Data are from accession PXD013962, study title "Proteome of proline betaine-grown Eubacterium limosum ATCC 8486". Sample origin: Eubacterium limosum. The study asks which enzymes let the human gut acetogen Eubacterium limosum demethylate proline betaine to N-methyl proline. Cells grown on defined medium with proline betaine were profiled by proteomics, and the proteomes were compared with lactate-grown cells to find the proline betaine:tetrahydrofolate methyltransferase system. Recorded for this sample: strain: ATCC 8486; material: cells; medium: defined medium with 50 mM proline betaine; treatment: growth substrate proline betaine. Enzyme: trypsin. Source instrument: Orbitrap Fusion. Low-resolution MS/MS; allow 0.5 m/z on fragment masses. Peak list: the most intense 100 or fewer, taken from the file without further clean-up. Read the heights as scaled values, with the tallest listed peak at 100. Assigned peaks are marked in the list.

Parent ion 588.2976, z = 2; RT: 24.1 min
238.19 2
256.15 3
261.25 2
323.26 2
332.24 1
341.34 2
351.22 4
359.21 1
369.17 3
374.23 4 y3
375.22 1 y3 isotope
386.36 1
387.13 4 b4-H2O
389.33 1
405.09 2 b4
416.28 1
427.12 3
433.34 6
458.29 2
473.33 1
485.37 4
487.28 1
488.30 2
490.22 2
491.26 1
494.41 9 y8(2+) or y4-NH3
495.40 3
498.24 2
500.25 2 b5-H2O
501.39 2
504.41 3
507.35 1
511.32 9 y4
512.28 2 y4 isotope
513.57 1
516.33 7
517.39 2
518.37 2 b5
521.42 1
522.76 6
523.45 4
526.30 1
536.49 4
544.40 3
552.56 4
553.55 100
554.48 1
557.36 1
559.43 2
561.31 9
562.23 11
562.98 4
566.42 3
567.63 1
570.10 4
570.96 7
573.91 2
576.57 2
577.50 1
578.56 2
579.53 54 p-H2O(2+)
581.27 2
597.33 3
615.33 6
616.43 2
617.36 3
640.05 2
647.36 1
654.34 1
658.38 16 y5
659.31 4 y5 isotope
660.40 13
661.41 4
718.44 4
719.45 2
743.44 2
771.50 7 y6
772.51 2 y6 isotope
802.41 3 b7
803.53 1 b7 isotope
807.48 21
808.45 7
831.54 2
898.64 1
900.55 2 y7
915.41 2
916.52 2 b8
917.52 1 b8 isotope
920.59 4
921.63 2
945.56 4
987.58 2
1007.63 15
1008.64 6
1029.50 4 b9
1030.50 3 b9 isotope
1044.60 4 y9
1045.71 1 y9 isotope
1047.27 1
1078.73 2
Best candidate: MGSEIFHNLK - firm
PTMs: none
Elemental formula: C52H82N14O15S
Monoisotopic mass: 1174.5805 Da
Mass error: +0.1 ppm
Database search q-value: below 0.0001
Measured neutral mass: 1174.581 Da
Order not fixed by the main ion series: G2-S3